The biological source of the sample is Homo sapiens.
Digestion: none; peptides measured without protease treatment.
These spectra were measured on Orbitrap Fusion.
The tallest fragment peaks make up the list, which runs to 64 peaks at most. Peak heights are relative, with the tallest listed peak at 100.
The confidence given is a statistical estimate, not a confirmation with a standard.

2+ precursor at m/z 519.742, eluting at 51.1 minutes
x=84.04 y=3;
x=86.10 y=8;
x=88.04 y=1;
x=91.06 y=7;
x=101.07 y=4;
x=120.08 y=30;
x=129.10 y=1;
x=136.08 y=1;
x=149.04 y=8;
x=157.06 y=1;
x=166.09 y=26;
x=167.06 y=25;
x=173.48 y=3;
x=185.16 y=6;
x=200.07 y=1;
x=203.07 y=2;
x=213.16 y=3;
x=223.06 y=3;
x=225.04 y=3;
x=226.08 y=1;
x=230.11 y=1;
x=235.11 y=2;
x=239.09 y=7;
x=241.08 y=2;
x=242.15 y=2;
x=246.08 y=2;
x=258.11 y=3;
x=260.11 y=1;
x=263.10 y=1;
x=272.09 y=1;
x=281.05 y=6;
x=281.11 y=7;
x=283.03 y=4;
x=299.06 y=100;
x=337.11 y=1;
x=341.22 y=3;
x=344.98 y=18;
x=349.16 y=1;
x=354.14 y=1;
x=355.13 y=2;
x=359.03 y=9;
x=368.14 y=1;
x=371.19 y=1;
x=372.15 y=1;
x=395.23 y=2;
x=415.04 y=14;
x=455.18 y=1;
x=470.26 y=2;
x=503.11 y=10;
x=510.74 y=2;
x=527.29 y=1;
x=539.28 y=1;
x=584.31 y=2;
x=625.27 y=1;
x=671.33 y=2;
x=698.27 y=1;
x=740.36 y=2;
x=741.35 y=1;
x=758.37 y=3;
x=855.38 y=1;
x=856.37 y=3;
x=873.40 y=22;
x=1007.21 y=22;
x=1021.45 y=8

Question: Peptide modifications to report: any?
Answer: Nope.

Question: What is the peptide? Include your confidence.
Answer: VLQENSSDF (prob. 99%)

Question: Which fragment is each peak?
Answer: 120.08 (imm(F)) | 166.09 (y1) | 873.40 (b8) | 86.10 (imm(L/I)) | 281.11 (y2) | 185.16 (a2) | 101.07 (imm(Q)) | 341.22 (b3) | 856.37 (b8-NH3) | 213.16 (b2) | 84.04 (imm(E-H2O)) | 758.37 (b7) | 470.26 (b4) | 584.31 (b5) | 510.74 (parent-H2O²⁺) | 740.36 (b7-H2O) | 671.33 (b6) | 371.19 (LQE internal) | 88.04 (imm(D)) | 372.15 (QEN internal) | 698.27 (y6) | 855.38 (b8-H2O) | 354.14 (QEN-H2O internal) | 741.35 (b7-NH3) | 263.10 (y2-H2O) | 455.18 (y4) | 368.14 (y3)

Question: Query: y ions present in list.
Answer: y1, y2, y3, y4 and y6.

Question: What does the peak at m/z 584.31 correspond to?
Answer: The ion b5 gives the peak at m/z 584.31; it corresponds to the first 5 residues (VLQEN), charge 1+.